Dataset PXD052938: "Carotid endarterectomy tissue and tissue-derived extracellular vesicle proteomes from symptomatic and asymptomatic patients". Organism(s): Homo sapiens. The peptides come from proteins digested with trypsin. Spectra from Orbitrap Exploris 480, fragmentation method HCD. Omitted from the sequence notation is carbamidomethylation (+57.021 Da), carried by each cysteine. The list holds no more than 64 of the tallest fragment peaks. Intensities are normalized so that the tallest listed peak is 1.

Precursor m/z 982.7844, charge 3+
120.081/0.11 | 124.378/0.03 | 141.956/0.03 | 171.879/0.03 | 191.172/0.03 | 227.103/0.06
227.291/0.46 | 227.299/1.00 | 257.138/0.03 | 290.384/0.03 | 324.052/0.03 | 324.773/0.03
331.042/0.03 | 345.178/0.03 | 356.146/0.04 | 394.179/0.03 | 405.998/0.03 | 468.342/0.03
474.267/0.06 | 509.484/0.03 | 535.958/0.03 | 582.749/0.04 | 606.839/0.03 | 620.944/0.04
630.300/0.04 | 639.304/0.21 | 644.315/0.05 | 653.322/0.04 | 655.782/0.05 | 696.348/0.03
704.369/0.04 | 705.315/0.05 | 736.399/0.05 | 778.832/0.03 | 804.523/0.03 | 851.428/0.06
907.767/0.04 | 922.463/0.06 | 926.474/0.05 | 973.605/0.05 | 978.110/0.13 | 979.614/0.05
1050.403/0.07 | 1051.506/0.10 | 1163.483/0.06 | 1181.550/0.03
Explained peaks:
  474.267 y(4)
  736.399 y(6)
  851.428 y(7)
  922.463 y(8)
  1051.506 y(9)
  639.304 y(11)²⁺
  1050.403 b(10)
  1163.483 b(11)
  630.300 y(11)-H2O²⁺
  356.146 int PEE
  394.179 int FVM(ox)
  120.081 imm. F
Proposed peptide: NEGEGAYEAELFVM(ox)IPEEADYVGIER
Chance of being right: 90%
Runners-up: n/a
PTMs: oxidation on M14
Theoretical neutral mass: 2945.3277 Da
Error: +1.3 ppm
Matched intensity: 25%
Bond coverage: 8 of 25
From protein: Integrin alpha-8 (ITGA8, P53708)
Protein's organism: Homo sapiens